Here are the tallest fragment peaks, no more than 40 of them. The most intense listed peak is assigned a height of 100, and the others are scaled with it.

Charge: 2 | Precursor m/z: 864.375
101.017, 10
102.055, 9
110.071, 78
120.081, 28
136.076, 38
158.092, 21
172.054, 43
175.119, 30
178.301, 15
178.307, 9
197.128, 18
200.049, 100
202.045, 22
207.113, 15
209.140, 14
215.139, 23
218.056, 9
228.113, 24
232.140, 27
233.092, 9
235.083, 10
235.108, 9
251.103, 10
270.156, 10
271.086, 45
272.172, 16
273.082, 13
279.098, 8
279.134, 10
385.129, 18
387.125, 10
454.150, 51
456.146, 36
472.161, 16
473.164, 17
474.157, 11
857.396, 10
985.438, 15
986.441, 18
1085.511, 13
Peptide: YDNNHVEFSFNEGR (confidence 90%)
Modifications: none
Elemental formula: C75H102N22O26
Calculated mass: 1726.7336 Da
Explained intensity: 30%
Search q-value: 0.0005
Precursor neutral mass: 1726.735 Da
Order not shown by the fragments: Y1-D2, N3-V6, E7-E12
Assigned peaks:
102.06,imm E
110.07,imm H
120.08,imm F
136.08,imm Y
158.09,y1-NH3
175.12,y1
232.14,y2
251.10,a2
279.10,b2
985.44,y8

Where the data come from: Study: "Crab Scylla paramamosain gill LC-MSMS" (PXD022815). Derived from Scylla paramamosain. Digested with trypsin. Instrument: Orbitrap Fusion Lumos; fragmentation: HCD.